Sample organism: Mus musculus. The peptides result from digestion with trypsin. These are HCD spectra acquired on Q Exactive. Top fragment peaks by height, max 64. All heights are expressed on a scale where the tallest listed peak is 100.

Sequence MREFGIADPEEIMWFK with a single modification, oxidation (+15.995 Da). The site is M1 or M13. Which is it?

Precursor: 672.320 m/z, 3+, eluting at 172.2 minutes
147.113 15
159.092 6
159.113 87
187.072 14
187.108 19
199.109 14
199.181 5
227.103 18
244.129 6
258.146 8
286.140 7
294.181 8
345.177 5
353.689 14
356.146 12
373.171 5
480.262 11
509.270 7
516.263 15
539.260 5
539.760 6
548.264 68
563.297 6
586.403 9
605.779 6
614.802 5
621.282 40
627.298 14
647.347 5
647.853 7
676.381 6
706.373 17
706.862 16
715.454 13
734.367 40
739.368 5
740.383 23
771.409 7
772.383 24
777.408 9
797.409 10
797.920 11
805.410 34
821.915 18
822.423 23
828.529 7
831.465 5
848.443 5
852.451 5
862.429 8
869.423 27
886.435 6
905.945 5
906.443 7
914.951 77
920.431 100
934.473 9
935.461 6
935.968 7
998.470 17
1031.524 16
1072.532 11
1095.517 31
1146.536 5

y8++ at 548.264, b5+ at 621.282 and b8+ at 920.431: consistent with M13, not with M1. The peptide is MREFGIADPEEIM[+15.9949]WFK, with the modification on M13.

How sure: 99%
Marked peaks: y1+ 147.113, Imm-W 159.092, int AD 187.072, int PE-CO 199.109, int PE 227.103, y2+ 294.181, int PEE 356.146, y3+ 480.262, y8-CH4SO++ 516.263, y8-H2O++ 539.260, y8-H2O++ isotope 539.760, y8++ 548.264, y4-CH4SO+ 563.297, y9++ 605.779, b5+ 621.282, y4+ 627.298, y5-CH4SO+ 676.381, a6+ 706.373, b6+ 734.367, y5+ 740.383, a7+ 777.408, b7+ 805.410, y6+ 869.423, b8+ 920.431, y7-CH4SO+ 934.473, y7+ 998.470, y8-CH4SO+ 1031.524, y8+ 1095.517, b10+ 1146.536